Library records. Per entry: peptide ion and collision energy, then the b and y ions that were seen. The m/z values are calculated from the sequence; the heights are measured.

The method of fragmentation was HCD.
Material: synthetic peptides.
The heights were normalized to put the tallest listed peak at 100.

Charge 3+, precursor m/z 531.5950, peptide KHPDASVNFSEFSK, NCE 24
1115.537 -> 1 (y10)
1044.500 -> 2 (y9)
996.490 -> 1 (b9)
957.468 -> 5 (y8)
858.399 -> 83 (y7)
849.421 -> 20 (b8)
744.356 -> 68 (y6)
735.378 -> 34 (b7)
732.841 -> 3 (y13++)
723.836 -> 3 (b13++)
680.320 -> 2 (b12++)
664.312 -> 28 (y12++)
636.310 -> 63 (b6)
606.786 -> 3 (b11++)
597.288 -> 100 (y5)
549.278 -> 14 (b5)
542.265 -> 5 (b10++)
522.753 -> 1 (y9++)
510.256 -> 27 (y4)
498.749 -> 24 (b9++)
479.237 -> 8 (y8++)
478.241 -> 4 (b4)
429.703 -> 23 (y7++)
425.214 -> 55 (b8++)
381.213 -> 18 (y3)
372.682 -> 22 (y6++)
368.193 -> 48 (b7++)
318.659 -> 30 (b6++)
299.148 -> 3 (y5++)
275.143 -> 5 (b5++)
266.161 -> 25 (b2)
239.624 -> 2 (b4++)
234.145 -> 13 (y2)
147.113 -> 6 (y1)

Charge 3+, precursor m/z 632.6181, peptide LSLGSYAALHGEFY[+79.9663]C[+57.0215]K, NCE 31
1275.523 -> 12 (y10)
1204.486 -> 13 (y9)
1133.449 -> 23 (y8)
1020.365 -> 52 (y7)
891.881 -> 38 (y15++)
883.306 -> 46 (y6)
848.365 -> 58 (y14++)
791.823 -> 100 (y13++)
763.313 -> 28 (y12++)
719.797 -> 24 (y11++)
697.242 -> 15 (y4)
638.265 -> 15 (y10++)
602.746 -> 19 (y9++)
550.173 -> 7 (y3)
510.686 -> 18 (y7++)
307.143 -> 13 (y2)
201.123 -> 53 (b2)
147.113 -> 31 (y1)

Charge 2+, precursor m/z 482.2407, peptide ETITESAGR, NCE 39
834.432 -> 3 (y8)
733.384 -> 28 (y7)
620.300 -> 100 (y6)
519.252 -> 41 (y5)
390.210 -> 59 (y4)
303.178 -> 9 (y3)
232.140 -> 8 (y2)
231.098 -> 19 (b2)
175.119 -> 14 (y1)

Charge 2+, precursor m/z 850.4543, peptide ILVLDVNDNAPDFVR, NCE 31
1473.733 -> 19 (y13)
1374.665 -> 49 (y12)
1261.581 -> 62 (y11)
1146.554 -> 35 (y10)
1067.573 -> 1 (b10)
1047.485 -> 69 (y9)
933.442 -> 22 (y8)
818.416 -> 32 (y7)
704.373 -> 16 (y6)
653.423 -> 1 (b6)
633.336 -> 46 (y5)
554.355 -> 11 (b5)
439.328 -> 2 (b4)
421.256 -> 17 (y3)
326.244 -> 41 (b3)
274.187 -> 4 (y2)
227.175 -> 100 (b2)
175.119 -> 12 (y1)

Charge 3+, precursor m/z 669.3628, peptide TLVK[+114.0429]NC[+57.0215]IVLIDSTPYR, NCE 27
1450.736 -> 1 (y12)
1336.693 -> 2 (y11)
1176.662 -> 2 (y10)
1155.655 -> 13 (b9)
1063.578 -> 26 (y9)
1042.571 -> 22 (b8)
964.510 -> 57 (y8)
943.503 -> 17 (b7)
896.475 -> 9 (y14++)
851.426 -> 69 (y7)
846.941 -> 6 (y13++)
830.419 -> 11 (b6)
738.342 -> 100 (y6)
692.387 -> 1 (b11++)
623.315 -> 42 (y5)
578.331 -> 7 (b9++)
556.345 -> 5 (b4)
536.283 -> 13 (y4)
521.789 -> 10 (b8++)
482.759 -> 2 (y8++)
472.255 -> 11 (b7++)
435.235 -> 20 (y3)
426.217 -> 3 (y7++)
415.713 -> 3 (b6++)
314.207 -> 8 (b3)
215.139 -> 33 (b2)
175.119 -> 6 (y1)

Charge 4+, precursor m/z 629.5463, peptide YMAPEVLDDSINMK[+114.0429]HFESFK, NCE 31
1281.604 -> 8 (y9)
1167.562 -> 7 (y8)
1075.515 -> 4 (y17++)
1036.521 -> 11 (y7)
1026.988 -> 16 (y16++)
962.467 -> 29 (y15++)
912.933 -> 50 (y14++)
856.391 -> 100 (y13++)
804.396 -> 5 (b7)
798.877 -> 43 (y12++)
794.383 -> 24 (y6)
790.357 -> 9 (b19+++)
741.364 -> 51 (y11++)
741.025 -> 11 (y18+++)
717.346 -> 66 (y17+++)
697.848 -> 15 (y10++)
691.312 -> 40 (b6)
669.310 -> 6 (b16+++)
657.324 -> 15 (y5)
641.306 -> 41 (y9++)
608.958 -> 3 (y14+++)
592.244 -> 30 (b5)
584.284 -> 10 (y8++)
571.263 -> 2 (y13+++)
532.921 -> 2 (y12+++)
518.764 -> 3 (y7++)
510.256 -> 8 (y4)
494.578 -> 2 (y11+++)
463.201 -> 4 (b4)
397.695 -> 3 (y6++)
381.213 -> 15 (y3)
366.148 -> 19 (b3)
295.111 -> 40 (b2)
294.181 -> 7 (y2)
147.113 -> 18 (y1)

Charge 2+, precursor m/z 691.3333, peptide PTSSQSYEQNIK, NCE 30
1284.607 -> 46 (y11)
1183.559 -> 100 (y10)
1122.470 -> 18 (b10)
1096.527 -> 37 (y9)
1009.495 -> 31 (y8)
1008.427 -> 11 (b9)
881.436 -> 85 (y7)
880.368 -> 11 (b8)
794.404 -> 33 (y6)
751.326 -> 10 (b7)
642.807 -> 23 (y11++)
631.341 -> 25 (y5)
588.262 -> 7 (b6)
548.767 -> 5 (y9++)
502.298 -> 20 (y4)
501.230 -> 15 (b5)
374.240 -> 15 (y3)
373.172 -> 12 (b4)
286.140 -> 19 (b3)
260.197 -> 15 (y2)
199.108 -> 55 (b2)
147.113 -> 36 (y1)

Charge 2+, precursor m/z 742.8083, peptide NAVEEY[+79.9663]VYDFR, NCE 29
1299.529 -> 73 (y9)
1200.461 -> 79 (y8)
1071.418 -> 81 (y7)
942.376 -> 78 (y6)
699.346 -> 14 (y5)
650.268 -> 15 (y9++)
600.278 -> 54 (y4)
437.214 -> 16 (y3)
322.187 -> 100 (y2)
285.156 -> 93 (b3)
186.087 -> 99 (b2)
175.119 -> 21 (y1)